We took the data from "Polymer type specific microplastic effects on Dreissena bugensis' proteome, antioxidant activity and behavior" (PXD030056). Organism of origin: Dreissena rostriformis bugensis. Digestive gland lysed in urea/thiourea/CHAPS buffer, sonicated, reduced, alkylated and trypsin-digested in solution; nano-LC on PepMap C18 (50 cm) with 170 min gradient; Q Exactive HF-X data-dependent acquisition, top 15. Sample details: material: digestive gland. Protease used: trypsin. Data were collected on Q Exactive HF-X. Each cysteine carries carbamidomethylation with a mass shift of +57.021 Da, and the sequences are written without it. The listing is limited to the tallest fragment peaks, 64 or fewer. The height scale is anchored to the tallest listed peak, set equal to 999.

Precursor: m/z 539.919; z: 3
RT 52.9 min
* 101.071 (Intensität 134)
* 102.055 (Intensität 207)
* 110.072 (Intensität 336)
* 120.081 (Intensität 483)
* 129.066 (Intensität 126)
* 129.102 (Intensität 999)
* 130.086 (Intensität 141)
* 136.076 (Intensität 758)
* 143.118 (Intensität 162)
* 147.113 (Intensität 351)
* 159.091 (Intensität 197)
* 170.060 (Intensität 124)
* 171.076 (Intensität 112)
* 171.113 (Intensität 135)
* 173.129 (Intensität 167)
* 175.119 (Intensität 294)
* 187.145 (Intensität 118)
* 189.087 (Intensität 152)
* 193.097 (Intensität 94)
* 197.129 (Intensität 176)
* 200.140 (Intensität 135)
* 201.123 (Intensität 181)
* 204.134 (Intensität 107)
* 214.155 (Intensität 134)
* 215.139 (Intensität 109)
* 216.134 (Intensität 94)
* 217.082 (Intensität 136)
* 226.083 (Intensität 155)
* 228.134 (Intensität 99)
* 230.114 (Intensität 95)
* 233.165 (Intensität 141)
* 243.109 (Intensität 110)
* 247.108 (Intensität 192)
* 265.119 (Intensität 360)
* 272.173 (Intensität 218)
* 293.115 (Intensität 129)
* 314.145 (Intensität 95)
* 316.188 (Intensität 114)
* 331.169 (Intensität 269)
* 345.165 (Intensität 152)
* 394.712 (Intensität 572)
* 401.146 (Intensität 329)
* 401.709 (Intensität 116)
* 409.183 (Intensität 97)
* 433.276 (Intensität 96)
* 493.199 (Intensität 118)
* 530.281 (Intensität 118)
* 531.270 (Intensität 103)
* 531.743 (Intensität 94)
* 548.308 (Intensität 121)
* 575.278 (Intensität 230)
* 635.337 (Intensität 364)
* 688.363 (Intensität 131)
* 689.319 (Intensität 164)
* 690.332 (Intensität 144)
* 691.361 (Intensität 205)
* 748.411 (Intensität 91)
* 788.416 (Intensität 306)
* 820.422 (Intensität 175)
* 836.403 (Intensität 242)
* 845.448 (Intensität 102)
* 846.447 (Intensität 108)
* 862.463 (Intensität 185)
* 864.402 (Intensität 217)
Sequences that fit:
  ENGYYENLSDASKK (90%)
Modified residues: none
Explained intensity: 27%
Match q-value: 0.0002
Protein: HD domain-containing protein (DPMN_095496, A0A9D4R2X5)
Location: 118-131
Residues whose order the peaks leave open: E1-E6, N7-L8, A11-K13
Annotation: 102.055 a1, 129.102 y1-H2O, 130.086 y1-NH3, 136.076 imm(Y), 147.113 y1, 226.083 b2-H2O, 433.276 y4, 548.308 y5, 635.337 y6, 862.463 y8